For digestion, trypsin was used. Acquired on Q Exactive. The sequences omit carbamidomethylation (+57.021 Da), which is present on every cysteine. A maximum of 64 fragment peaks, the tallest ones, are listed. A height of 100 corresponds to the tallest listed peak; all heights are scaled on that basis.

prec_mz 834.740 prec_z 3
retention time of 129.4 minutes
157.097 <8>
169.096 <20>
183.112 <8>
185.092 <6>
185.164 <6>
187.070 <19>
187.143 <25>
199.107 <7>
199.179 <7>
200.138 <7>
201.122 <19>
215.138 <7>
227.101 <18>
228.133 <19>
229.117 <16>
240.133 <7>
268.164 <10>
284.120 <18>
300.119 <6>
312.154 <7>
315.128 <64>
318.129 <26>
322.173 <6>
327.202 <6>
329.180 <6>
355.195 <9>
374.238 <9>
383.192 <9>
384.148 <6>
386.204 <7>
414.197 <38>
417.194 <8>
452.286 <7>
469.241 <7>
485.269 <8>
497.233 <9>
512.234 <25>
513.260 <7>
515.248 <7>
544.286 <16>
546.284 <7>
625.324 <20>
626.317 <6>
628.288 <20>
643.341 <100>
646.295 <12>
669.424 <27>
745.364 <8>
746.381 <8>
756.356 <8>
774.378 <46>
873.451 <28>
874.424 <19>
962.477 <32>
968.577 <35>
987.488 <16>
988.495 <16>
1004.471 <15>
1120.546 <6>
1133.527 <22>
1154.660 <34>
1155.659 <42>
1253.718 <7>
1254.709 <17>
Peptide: TTDVTGAVELPEGVEMVMPGDNLK
Confidence: 0.99
Molecular formula: C106H176N26O39S2; Monoisotopic mass: 2501.2029 Da; Matched intensity: 46%; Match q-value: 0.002; Precursor neutral mass: 2501.198 Da
Peak assignments: 643.34 (y6), 774.38 (y7), 873.45 (y8), 318.13 (b3), 512.23 (internal PEGVE), 1133.53 (y10), 625.32 (y6-H2O), 628.29 (b7-H2O), 228.13 (internal GAV), 874.42 (b9), 284.12 (internal PEG), 988.50 (b10 isotope), 987.49 (b10), 1004.47 (y9), 646.30 (b7), 383.19 (internal PEGV), 374.24 (y3), 497.23 (internal PGDNL), 745.36 (b8), 756.36 (y7-H2O), 417.19 (b4), 546.28 (y5), 384.15 (internal PGDN), 300.12 (b3-H2O), 185.09 (b2-H2O), 322.17 (y6^2+), 329.18 (internal VTGA), 626.32 (y6-NH3)